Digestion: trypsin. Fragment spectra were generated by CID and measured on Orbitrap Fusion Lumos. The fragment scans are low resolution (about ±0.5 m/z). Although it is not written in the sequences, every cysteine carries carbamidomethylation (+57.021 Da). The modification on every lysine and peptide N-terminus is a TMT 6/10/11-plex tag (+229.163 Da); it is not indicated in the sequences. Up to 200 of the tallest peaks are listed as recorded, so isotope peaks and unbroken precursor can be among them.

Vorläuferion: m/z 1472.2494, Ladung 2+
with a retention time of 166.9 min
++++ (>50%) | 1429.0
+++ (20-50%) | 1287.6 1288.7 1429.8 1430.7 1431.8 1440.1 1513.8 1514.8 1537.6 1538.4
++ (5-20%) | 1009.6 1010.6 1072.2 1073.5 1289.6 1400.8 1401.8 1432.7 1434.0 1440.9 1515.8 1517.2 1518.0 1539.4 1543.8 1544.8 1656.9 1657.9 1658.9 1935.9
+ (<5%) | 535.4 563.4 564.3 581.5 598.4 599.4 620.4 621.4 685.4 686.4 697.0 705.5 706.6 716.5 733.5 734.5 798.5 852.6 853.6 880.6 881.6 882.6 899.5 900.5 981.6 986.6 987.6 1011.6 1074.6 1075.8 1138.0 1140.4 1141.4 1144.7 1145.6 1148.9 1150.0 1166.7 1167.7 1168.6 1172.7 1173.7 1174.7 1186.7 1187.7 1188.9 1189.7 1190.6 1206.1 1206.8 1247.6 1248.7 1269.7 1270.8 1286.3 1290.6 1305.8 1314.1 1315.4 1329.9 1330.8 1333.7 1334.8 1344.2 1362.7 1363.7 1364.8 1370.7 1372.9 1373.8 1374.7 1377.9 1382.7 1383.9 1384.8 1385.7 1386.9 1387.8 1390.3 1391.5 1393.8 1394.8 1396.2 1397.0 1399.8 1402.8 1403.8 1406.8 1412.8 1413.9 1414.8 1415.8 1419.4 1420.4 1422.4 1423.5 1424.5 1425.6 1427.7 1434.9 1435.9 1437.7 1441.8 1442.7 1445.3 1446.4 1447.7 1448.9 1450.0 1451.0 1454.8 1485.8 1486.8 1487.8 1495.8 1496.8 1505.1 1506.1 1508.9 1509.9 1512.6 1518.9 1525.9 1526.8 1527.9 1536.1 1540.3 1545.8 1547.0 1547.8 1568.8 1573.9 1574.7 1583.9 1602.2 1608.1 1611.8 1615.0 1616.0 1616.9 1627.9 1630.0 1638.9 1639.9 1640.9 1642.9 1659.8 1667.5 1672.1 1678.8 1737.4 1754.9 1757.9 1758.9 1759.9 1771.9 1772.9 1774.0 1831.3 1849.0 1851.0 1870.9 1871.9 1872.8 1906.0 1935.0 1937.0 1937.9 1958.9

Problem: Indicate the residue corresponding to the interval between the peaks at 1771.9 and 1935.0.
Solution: A difference of 163.1 is observed; it matches tyrosine (Y), residue mass 163.1.

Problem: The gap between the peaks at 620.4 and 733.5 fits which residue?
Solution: They sit 113.1 apart, and that matches leucine or isoleucine (L/I) (residue mass 113.1).

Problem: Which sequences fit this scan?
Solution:
1. FGEGLFEYDLLPFLSSTISPYYR (firm, 99%)

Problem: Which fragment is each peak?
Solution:
- 1430.7: y12
- 1431.8: y12 M+1
- 1287.6: b9
- 1288.7: b9 M+1
- 1513.8: b11
- 1514.8: b11 M+1
- 1656.9: y14
- 1400.8: b10
- 1401.8: b10 M+1
- 1009.6: b7
- 1073.5: y9
- 1010.6: b7 M+1
- 1543.8: y13
- 1172.7: b8
- 733.5: b5
- 880.6: b6
- 563.4: b3
- 1074.6: y9 M+1
- 1173.7: b8 M+1
- 1935.0: y16
- 1186.7: y10
- 1771.9: y15
- 685.4: y5
- 986.6: y8
- 1187.7: y10 M+1
- 705.5: a5
- 620.4: b4
- 598.4: y4
- 987.6: y8 M+1
- 734.5: b5 M+1
- 564.3: b3 M+1
- 686.4: y5 M+1
- 621.4: b4 M+1
- 599.4: y4 M+1

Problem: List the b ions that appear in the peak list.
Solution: b3, b4, b5, b6, b7, b8, b9, b10 and b11.

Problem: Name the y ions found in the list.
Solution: y4, y5, y8, y9, y10, y12, y13, y14, y15 and y16.

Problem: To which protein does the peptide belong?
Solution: Alpha-crystallin A chain (CRYAA, P02489, Homo sapiens), residues 27 to 49; number of other genes with the same peptide: 1.